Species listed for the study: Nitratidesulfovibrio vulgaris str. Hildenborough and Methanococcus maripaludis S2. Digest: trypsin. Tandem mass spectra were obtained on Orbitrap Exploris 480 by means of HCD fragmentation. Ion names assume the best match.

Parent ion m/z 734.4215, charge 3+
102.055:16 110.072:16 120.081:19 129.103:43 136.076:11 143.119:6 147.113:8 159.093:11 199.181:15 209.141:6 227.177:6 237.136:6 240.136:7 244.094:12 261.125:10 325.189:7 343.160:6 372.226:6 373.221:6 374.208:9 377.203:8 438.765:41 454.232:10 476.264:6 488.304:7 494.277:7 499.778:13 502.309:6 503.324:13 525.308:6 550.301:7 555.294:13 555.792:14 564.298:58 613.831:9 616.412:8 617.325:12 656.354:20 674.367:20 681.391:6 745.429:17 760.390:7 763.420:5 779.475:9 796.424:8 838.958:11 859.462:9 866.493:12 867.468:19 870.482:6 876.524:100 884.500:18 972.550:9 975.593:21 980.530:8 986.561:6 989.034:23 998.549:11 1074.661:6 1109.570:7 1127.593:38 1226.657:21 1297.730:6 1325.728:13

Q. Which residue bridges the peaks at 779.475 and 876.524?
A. The separation is 97.049, consistent with proline (P) at residue mass 97.053.

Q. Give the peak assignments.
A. 503.324 is y4, 616.412 is y5 +I, 779.475 is y6 +Y, 876.524 is y7 +P, 438.765 is y7²⁺, 975.593 is y8 +V, 488.304 is y8²⁺, 1074.661 is y9 +V, 674.367 is b5, 884.500 is b7 +PI, 998.549 is b8 +N, 499.778 is b8²⁺, 1127.593 is b9 +E, 564.298 is b9²⁺, 1226.657 is b10 +V, 613.831 is b10²⁺, 1325.728 is b11 +V, 656.354 is b5-H2O, 377.203 is b6-H2O²⁺, 866.493 is b7-H2O, 867.468 is b7-NH3, 980.530 is b8-H2O, 1109.570 is b9-H2O, 555.294 is b9-H2O²⁺, 555.792 is b9-NH3²⁺, 102.055 is a1, 1297.730 is a11, 244.094 is internal NE, 261.125 is internal PY, 325.189 is internal PIN, 372.226 is internal KDK, 374.208 is internal PYI, 454.232 is internal PINE, 502.309 is internal PYIK, 745.429 is internal PYIKDK, 120.081 is Imm-F, 136.076 is Imm-Y

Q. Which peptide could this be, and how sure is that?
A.
1. EQFRIPINEVVPYIKDKL: 0.99

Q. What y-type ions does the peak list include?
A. y4, y5, y6, y7, y8 and y9.

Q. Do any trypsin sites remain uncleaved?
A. Number missed: 3, directly after R4, K15 and K17.

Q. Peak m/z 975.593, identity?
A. Peak m/z 975.593 -> y8: the last 8 residues (VPYIKDKL), charge 1+.

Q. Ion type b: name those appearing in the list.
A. b5, b7, b8, b9, b10 and b11.